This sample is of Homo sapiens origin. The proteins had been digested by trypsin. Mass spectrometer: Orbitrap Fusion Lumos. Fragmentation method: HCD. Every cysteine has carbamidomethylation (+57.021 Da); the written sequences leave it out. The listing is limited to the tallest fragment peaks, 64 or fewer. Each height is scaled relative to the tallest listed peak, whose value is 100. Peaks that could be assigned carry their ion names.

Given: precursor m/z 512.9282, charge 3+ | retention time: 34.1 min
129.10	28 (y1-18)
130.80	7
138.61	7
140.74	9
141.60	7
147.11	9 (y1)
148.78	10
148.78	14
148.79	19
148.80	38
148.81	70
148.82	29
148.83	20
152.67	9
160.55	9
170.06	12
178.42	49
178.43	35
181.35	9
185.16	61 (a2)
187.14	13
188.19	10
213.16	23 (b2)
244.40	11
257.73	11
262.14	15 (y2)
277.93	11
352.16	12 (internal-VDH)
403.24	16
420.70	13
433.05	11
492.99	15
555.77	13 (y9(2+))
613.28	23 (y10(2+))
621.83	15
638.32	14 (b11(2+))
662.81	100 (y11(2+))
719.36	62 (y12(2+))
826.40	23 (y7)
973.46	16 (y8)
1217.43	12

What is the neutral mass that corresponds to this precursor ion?
1535.763 Da. Working: subtract the proton mass 1.00728 from the m/z, then multiply by 3.

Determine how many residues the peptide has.
Peptide length = 13 residues.

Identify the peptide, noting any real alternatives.
VLVDHFGYTKDDK
Assignment confidence: 99%

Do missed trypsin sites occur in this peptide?
1, located after K10.

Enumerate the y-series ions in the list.
y1, y2, y7, y8, y9, y10, y11 and y12.

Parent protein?
Apolipoprotein B-100 (APOB, P04114), residues 733 to 745.

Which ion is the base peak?
m/z 662.81, ion y11(2+), the last 11 residues (VDHFGYTKDDK), charge 2+.